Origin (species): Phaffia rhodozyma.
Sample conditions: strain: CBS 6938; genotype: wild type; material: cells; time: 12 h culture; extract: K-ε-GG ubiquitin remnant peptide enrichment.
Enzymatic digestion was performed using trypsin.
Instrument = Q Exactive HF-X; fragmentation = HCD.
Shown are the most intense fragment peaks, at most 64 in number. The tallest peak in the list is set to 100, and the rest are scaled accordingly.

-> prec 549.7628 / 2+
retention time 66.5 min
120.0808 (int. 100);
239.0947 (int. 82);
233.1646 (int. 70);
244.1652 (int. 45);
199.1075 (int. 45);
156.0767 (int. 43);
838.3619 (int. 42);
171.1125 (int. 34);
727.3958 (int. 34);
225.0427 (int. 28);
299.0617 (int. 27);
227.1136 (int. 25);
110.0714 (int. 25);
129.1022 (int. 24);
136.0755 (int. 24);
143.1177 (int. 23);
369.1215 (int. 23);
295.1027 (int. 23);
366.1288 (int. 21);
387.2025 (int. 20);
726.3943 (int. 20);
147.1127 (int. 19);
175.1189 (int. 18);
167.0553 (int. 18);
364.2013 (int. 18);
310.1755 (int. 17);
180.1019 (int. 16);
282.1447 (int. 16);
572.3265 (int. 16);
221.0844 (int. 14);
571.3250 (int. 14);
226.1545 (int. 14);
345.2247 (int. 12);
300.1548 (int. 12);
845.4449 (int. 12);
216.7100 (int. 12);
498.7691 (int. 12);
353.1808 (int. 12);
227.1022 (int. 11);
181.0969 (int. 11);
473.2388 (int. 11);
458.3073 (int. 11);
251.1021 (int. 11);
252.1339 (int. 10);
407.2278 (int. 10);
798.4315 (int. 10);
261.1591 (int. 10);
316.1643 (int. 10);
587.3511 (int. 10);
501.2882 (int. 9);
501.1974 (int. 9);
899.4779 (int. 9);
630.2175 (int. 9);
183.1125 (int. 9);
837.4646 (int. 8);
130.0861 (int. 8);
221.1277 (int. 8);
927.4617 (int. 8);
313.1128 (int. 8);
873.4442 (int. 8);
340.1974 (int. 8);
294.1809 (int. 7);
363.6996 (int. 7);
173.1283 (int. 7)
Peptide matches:
#1 FLSYDYYK (0.98)
Mods: none
Precursor mass error: +3.7 ppm
Backbone bonds with an ion: 4 of 7
Organism: Phaffia rhodozyma
Neutral mass: 1097.511 Da
Peak assignments: 120.0808 Imm-F; 129.1022 y1-18; 130.0861 y1-17; 136.0755 Imm-Y; 147.1127 y1; 233.1646 a2; 261.1591 b2; 310.1755 y2; 366.1288 internal SYD; 473.2388 y3; 838.3619 y6